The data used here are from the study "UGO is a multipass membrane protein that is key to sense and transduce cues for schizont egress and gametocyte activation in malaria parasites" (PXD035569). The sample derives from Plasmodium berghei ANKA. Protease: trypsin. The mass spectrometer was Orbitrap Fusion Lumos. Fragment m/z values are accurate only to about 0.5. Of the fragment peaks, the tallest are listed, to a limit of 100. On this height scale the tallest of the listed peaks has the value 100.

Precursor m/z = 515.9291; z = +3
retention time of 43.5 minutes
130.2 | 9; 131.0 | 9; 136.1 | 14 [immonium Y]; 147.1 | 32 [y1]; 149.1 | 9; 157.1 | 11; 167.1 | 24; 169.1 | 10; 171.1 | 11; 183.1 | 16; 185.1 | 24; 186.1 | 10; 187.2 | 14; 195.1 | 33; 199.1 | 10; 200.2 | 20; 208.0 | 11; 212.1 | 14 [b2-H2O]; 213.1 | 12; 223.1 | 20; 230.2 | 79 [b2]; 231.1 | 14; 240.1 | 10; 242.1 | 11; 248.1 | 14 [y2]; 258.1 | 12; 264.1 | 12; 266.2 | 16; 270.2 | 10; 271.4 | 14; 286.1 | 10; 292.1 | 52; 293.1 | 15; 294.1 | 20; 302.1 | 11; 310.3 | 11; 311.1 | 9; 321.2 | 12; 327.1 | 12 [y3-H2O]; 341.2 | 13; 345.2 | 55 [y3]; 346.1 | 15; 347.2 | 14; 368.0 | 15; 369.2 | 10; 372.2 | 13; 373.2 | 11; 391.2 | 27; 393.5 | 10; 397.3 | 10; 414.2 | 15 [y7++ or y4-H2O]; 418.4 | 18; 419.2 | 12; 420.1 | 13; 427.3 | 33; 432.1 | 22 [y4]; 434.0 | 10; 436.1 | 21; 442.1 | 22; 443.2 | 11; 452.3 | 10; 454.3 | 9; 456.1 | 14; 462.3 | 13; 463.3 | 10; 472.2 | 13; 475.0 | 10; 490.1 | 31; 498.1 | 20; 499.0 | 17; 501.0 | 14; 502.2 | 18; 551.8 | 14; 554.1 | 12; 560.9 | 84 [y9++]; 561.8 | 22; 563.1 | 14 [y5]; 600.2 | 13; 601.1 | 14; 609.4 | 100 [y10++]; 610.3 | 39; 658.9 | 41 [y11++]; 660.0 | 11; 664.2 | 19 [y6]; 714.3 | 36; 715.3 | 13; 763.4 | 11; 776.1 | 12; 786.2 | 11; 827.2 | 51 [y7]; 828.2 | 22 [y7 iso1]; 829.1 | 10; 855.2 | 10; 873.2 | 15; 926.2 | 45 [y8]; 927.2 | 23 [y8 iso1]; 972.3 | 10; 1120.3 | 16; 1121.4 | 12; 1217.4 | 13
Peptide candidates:
1. TQVPH(+57.02)VYTMSPTK (0.90)
Precursor error: -0.2 ppm; Share of listed intensity explained: 35%; Stretches of unproven order: T1-Q2